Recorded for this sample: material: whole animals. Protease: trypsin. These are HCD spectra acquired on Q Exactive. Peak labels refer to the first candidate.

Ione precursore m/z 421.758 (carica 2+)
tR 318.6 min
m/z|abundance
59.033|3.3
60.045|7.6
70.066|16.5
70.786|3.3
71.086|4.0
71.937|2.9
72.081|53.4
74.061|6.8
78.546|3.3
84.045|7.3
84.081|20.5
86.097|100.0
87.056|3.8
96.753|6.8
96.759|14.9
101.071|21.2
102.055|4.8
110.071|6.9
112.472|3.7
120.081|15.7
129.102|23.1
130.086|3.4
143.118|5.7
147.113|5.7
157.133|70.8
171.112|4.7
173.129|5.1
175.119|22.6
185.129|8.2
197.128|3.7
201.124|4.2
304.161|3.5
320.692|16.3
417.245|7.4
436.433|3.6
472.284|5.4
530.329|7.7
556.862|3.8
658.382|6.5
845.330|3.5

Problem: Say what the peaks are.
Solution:
- y1, 175.119
- y2, 304.161
- y3, 417.245
- y4, 530.329
- y5, 658.382
- b2, 185.129
- y5-18^2, 320.692
- a2, 157.133
- imm. E-18, 84.045
- imm. L/I, 86.097
- imm. Q, 101.071
- imm. E, 102.055

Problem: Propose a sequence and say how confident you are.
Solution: AIQILER [0.99]

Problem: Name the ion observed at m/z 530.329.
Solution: m/z 530.329 is due to y4, that is, the last 4 residues (ILER), charge 1+.

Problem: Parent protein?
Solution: Alkaline phosphatase (TRIADDRAFT_22012, B3RR73, Trichoplax adhaerens), residues 277 to 283.

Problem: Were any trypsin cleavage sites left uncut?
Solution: The peptide contains none.